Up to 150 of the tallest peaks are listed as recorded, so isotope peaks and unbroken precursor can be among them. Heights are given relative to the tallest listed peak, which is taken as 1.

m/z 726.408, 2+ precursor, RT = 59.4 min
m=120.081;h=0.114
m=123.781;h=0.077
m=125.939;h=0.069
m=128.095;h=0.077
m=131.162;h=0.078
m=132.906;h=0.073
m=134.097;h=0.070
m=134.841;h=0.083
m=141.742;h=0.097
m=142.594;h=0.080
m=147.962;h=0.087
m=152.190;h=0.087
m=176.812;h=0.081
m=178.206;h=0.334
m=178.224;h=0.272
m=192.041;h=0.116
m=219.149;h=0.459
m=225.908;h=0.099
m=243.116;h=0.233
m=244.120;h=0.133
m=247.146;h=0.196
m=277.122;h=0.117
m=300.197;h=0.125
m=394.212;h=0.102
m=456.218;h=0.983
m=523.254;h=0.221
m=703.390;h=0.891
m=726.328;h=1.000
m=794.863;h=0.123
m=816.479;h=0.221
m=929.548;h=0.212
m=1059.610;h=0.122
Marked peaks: y6 (703.390), y7 (816.479), y8 (929.548), b2 (247.146), b3 (394.212), b4 (523.254), a2 (219.149), F immonium (120.081)
Candidate: FVFEIIPVFGQR
Assignment confidence: 0.85
Also possible: none
Mods: none
Elemental formula: C72H106N16O16
Calculated mass: 1450.7973 Da
Cleavages seen: 5 of 11
Order not fixed by the main ion series: F1-V2, P7-R12

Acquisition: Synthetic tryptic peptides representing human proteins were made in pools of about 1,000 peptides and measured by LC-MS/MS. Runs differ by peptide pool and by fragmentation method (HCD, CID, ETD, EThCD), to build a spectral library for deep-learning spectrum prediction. Experimental condition: run type: standard; material: synthetic tryptic peptide pool. Mass spectrometer: Orbitrap Fusion ETD. Fragmentation method: HCD. Material: synthetic peptides.